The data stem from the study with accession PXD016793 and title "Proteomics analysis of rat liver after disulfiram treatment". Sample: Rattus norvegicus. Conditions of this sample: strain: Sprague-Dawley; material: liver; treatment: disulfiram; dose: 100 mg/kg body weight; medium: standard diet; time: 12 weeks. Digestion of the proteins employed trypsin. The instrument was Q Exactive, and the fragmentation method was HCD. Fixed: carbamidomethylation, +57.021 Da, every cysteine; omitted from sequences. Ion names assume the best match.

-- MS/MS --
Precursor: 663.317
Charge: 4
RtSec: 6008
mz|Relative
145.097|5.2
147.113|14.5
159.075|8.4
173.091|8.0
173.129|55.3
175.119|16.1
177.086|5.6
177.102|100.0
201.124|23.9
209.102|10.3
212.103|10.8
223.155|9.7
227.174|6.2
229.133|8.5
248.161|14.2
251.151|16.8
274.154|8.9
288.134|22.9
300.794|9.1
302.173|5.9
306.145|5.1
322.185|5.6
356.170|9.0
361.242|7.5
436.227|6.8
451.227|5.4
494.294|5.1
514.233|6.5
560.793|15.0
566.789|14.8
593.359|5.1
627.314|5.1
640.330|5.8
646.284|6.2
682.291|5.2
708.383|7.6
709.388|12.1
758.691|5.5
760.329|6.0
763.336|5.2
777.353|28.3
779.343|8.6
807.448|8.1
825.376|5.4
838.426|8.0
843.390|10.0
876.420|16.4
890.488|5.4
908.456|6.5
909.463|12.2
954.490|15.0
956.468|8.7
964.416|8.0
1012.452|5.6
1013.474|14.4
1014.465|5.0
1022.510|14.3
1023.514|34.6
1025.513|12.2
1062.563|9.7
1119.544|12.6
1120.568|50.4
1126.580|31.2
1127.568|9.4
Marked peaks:
- y1, 175.119
- y2, 322.185
- y3, 436.227
- y6, 777.353
- y7, 876.420
- y8, 1013.474
- y9, 1126.580
- y12 2+, 779.343
- y16 2+, 1012.452
- y18 3+, 758.691
- b2, 159.075
- b3, 306.145
- b5, 514.233
- b6, 627.314
- b8, 843.390
- b9, 956.468
- y6-NH3, 760.329
- b3-H2O, 288.134
- b8-H2O, 825.376
- FAH internal, 356.170
Call: GTFAHLSELHCDK(+27.99)LHVDPENFR
P(correct): 80%
Runners-up: GTFAHLS(+27.99)ELHCDKLHVDPENFR (5%)